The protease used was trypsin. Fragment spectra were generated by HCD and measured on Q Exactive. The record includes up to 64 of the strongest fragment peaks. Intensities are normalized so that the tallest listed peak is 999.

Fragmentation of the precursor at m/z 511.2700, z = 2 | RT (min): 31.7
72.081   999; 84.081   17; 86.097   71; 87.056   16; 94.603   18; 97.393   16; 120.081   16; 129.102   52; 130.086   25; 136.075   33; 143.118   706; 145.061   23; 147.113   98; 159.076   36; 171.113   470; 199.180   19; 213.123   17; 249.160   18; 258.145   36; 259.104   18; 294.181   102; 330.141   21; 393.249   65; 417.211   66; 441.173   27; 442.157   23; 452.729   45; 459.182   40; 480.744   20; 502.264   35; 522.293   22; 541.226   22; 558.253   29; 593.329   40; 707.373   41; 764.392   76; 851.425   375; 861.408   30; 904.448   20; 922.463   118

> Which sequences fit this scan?
VASGNAEVFK, confident, 99%

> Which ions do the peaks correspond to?
147.113  y1
294.181  y2
393.249  y3
522.293  y4
593.329  y5
707.373  y6
764.392  y7
851.425  y8
922.463  y9
171.113  b2
258.145  b3
129.102  y1-H2O
130.086  y1-NH3
417.211  y8-H2O 2+
904.448  y9-H2O
452.729  y9-H2O 2+
143.118  a2
502.264  prec-H2O 2+
145.061  internal SG
159.076  internal AS
259.104  internal SGN
330.141  internal ASGN
72.081  immonium V
84.081  immonium K-NH3
87.056  immonium N
120.081  immonium F

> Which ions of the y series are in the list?
y1, y2, y3, y4, y5, y6, y7, y8 and y9.